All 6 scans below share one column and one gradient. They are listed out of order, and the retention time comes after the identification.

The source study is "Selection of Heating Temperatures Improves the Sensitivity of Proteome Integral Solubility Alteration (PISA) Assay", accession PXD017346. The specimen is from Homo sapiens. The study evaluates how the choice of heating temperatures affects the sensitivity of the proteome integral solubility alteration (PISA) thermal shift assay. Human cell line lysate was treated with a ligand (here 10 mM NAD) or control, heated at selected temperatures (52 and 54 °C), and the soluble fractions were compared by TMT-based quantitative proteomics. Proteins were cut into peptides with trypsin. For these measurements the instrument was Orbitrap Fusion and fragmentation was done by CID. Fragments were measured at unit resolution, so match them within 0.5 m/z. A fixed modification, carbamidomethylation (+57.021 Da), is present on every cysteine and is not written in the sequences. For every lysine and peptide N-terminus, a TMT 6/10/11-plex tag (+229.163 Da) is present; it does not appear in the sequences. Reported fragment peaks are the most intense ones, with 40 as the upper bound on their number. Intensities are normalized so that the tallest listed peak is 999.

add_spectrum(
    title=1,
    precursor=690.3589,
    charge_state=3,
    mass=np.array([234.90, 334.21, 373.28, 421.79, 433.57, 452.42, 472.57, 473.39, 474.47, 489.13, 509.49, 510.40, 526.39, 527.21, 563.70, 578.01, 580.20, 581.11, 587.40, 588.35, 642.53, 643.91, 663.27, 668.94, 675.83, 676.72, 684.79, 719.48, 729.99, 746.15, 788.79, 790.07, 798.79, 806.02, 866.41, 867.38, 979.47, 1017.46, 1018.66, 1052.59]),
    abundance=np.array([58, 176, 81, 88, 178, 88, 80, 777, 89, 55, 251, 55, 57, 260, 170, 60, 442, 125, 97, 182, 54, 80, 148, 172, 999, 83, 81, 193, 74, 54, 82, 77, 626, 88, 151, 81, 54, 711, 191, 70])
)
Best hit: M(ox)NTLQAIWM(ox)MDPK [99%]
Ions assigned: 473.39 [y2+], 588.35 [y3+], 719.48 [y4+], 866.41 [y5+], 1052.59 [y6+], 527.21 [y6++], 1017.46 [b7+], 509.49 [b7++], 675.83 [b9++], 798.79 [b11++], 474.47 [y2+ 13C], 867.38 [y5+ 13C]
RT: 42.2 min

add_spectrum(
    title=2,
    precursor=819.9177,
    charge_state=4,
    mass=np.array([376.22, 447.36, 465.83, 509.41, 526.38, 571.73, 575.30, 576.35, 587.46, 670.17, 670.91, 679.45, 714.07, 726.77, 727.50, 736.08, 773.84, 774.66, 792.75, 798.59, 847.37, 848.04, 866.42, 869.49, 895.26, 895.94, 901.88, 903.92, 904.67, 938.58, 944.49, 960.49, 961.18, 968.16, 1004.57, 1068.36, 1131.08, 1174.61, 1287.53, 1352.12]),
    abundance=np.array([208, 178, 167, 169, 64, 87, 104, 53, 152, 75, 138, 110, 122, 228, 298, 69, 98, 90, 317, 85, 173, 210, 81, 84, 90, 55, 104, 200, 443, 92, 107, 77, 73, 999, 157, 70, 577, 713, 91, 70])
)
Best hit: ENPDLACLQSIIFDEERSPEEQAK [99%]
Ions assigned: 376.22 [y1+], 447.36 [y2+], 575.30 [y3+], 465.83 [y6++], 509.41 [y7++], 587.46 [y8++], 773.84 [y11++], 847.37 [y12++], 903.92 [y13++], 960.49 [y14++], 1068.36 [y16++], 798.59 [b5+], 869.49 [b6+], 679.45 [b10++], 736.08 [b11++], 792.75 [b12++], 866.42 [b13++], 1352.12 [b21++], 1287.53 [b20++ or y20-H2O++], 576.35 [y3+ 13C]
RT: 51.8 min

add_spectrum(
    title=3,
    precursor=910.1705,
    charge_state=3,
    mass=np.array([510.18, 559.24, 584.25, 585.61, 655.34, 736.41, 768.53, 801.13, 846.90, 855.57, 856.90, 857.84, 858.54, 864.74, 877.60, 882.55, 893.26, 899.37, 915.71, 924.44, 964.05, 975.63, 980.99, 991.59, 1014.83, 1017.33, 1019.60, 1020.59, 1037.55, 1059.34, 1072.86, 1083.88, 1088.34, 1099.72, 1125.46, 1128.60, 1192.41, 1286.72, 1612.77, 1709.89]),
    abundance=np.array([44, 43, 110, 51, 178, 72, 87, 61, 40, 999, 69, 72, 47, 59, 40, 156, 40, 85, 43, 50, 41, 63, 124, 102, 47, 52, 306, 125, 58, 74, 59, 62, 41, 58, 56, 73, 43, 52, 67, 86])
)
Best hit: VLVNLNHPPEEENVFLAPQLAR [99%]
Ions assigned: 584.25 [y5+], 655.34 [y6+], 1128.60 [y10+], 1612.77 [y14+], 1709.89 [y15+], 855.57 [y15++], 924.44 [y16++], 882.55 [b6+], 1019.60 [b7+], 736.41 [b11++], 857.84 [b13++], 991.59 [a7+], 768.53 [b5+ or y7+], 980.99 [y17++ or b15++], 1020.59 [b7+ 13C]
RT: 46.7 min

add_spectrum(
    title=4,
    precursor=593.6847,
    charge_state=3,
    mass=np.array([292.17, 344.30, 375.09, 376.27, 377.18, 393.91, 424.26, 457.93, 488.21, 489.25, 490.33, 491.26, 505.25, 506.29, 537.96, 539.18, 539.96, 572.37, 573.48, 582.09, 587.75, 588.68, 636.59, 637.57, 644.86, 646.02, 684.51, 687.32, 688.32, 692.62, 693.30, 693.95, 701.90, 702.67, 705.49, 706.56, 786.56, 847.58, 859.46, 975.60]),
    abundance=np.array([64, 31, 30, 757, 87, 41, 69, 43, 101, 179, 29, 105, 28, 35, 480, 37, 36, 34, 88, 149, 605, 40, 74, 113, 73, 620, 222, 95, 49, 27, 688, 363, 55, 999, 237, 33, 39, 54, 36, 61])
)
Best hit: NNLIYQVDTLK [99%]
Ions assigned: 376.27 [y1+], 489.25 [y2+], 705.49 [y4+], 344.30 [b1+], 684.51 [b4+], 847.58 [b5+], 424.26 [b5++], 975.60 [b6+], 488.21 [b6++], 537.96 [b7++], 646.02 [b9++], 702.67 [b10++], 572.37 [y3-H2O+], 573.48 [y3-NH3+], 786.56 [y5-H2O+], 393.91 [y5-H2O++], 457.93 [y6-H2O++], 693.30 [b10-H2O++], 587.75 [prec-H2O+++], 377.18 [y1+ 13C], 490.33 [y2+ 13C], 706.56 [y4+ 13C]
RT: 32.9 min

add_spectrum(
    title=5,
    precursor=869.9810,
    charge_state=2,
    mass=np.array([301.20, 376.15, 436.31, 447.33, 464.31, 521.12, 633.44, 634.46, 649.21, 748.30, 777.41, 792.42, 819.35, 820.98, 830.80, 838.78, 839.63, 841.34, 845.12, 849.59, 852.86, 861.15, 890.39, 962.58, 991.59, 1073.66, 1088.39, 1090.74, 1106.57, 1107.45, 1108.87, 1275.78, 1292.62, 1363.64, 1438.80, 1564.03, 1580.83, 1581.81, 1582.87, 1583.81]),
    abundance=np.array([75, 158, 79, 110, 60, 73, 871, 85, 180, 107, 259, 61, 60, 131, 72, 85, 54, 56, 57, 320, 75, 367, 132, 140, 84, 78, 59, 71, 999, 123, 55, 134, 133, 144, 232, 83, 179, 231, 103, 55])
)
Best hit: AYGQQLTDWAK [99%]
Ions assigned: 376.15 [y1+], 447.33 [y2+], 633.44 [y3+], 748.30 [y4+], 849.59 [y5+], 962.58 [y6+], 1090.74 [y7+], 1275.78 [y9+], 1438.80 [y10+], 301.20 [b1+], 464.31 [b2+], 649.21 [b4+], 777.41 [b5+], 890.39 [b6+], 991.59 [b7+], 1106.57 [b8+], 1292.62 [b9+], 1363.64 [b10+], 1073.66 [y7-NH3+], 436.31 [a2+], 861.15 [prec-H2O++], 634.46 [y3+ 13C], 1107.45 [b8+ 13C]
RT: 23.0 min

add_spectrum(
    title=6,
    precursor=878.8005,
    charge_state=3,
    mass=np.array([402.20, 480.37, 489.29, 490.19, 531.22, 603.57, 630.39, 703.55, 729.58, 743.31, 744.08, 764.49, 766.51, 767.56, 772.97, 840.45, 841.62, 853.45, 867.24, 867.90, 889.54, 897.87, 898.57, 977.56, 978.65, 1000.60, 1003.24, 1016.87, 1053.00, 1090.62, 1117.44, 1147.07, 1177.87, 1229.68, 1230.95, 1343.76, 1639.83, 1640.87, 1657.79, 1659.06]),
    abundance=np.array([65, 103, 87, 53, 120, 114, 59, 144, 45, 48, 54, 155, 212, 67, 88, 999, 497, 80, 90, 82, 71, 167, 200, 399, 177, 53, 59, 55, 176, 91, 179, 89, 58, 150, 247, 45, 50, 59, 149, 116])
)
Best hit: LFLYSFNDNNSIHPLVEVQR [99%]
Ions assigned: 402.20 [y3+], 531.22 [y4+], 630.39 [y5+], 743.31 [y6+], 840.45 [y7+], 977.56 [y8+], 489.29 [y8++], 1090.62 [y9+], 703.55 [y12++], 1016.87 [y17++], 603.57 [b3+], 766.51 [b4+], 853.45 [b5+], 1000.60 [b6+], 1229.68 [b8+], 1343.76 [b9+], 729.58 [b10++], 772.97 [b11++], 1657.79 [b12+], 897.87 [b13++], 1003.24 [b15++], 1053.00 [b16++], 1117.44 [b17++], 1230.95 [b19++], 1639.83 [b12-H2O+], 1640.87 [b12-NH3+], 767.56 [b4+ 13C], 841.62 [y7+ 13C], 978.65 [y8+ 13C]
RT: 50.8 min